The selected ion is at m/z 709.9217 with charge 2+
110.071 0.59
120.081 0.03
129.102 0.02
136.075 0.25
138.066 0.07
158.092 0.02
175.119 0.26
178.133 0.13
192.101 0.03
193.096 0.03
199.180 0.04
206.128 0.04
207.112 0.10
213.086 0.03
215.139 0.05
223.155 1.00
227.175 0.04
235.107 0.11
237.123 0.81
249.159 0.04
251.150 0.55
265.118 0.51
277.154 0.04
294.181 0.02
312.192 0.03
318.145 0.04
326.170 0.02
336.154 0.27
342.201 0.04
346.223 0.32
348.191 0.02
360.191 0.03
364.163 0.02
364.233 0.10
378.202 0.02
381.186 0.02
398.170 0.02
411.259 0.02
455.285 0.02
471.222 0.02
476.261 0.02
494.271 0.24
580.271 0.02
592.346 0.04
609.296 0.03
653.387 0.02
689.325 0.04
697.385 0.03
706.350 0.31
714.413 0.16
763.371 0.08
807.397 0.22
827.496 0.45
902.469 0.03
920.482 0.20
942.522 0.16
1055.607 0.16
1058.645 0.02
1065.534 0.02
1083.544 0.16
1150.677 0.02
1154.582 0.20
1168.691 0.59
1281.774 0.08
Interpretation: HILIDLPTLVER
ID confidence: 99%
Modifications: none | Calculated mass: 1417.8293 Da | Error: -0.3 ppm | Share of listed intensity explained: 53% | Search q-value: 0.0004 | Order not shown by the fragments: P7-E11
Annotation:
110.071 0.59 <Imm-H>
120.081 0.03 <unassigned>
129.102 0.02 <unassigned>
136.075 0.25 <unassigned>
138.066 0.07 <unassigned>
158.092 0.02 <y1-17>
175.119 0.26 <y1>
178.133 0.13 <unassigned>
192.101 0.03 <unassigned>
193.096 0.03 <unassigned>
199.180 0.04 <int. IL-28>
206.128 0.04 <unassigned>
207.112 0.10 <unassigned>
213.086 0.03 <unassigned>
215.139 0.05 <int. TL>
223.155 1.00 <a2>
227.175 0.04 <int. IL>
235.107 0.11 <unassigned>
237.123 0.81 <unassigned>
249.159 0.04 <unassigned>
251.150 0.55 <b2>
265.118 0.51 <unassigned>
277.154 0.04 <unassigned>
294.181 0.02 <int. LPT-18>
312.192 0.03 <int. LPT>
318.145 0.04 <unassigned>
326.170 0.02 <int. DLP>
336.154 0.27 <unassigned>
342.201 0.04 <int. LID>
346.223 0.32 <b3-18>
348.191 0.02 <unassigned>
360.191 0.03 <unassigned>
364.163 0.02 <unassigned>
364.233 0.10 <b3>
378.202 0.02 <unassigned>
381.186 0.02 <unassigned>
398.170 0.02 <unassigned>
411.259 0.02 <int. PTLV>
455.285 0.02 <int. ILID>
471.222 0.02 <unassigned>
476.261 0.02 <unassigned>
494.271 0.24 <unassigned>
580.271 0.02 <unassigned>
592.346 0.04 <b5>
609.296 0.03 <unassigned>
653.387 0.02 <unassigned>
689.325 0.04 <unassigned>
697.385 0.03 <y6-17>
706.350 0.31 <unassigned>
714.413 0.16 <y6>
763.371 0.08 <unassigned>
807.397 0.22 <unassigned>
827.496 0.45 <y7>
902.469 0.03 <unassigned>
920.482 0.20 <unassigned>
942.522 0.16 <y8>
1055.607 0.16 <y9>
1058.645 0.02 <unassigned>
1065.534 0.02 <unassigned>
1083.544 0.16 <unassigned>
1150.677 0.02 <y10-18>
1154.582 0.20 <unassigned>
1168.691 0.59 <y10>
1281.774 0.08 <y11>

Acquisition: The study covers Spodoptera frugiperda and Trichoplusia ni. Sample details: strain: Sf21; material: cells; extract: tryptic peptides, high pH reversed-phase prefractionated; method: MaxQuant Andromeda peak list, HCD FTMS. The protein sample was treated with trypsin for digestion. Peaks come from MaxQuant's processed lists, in which most multiply charged fragments are given as 1+.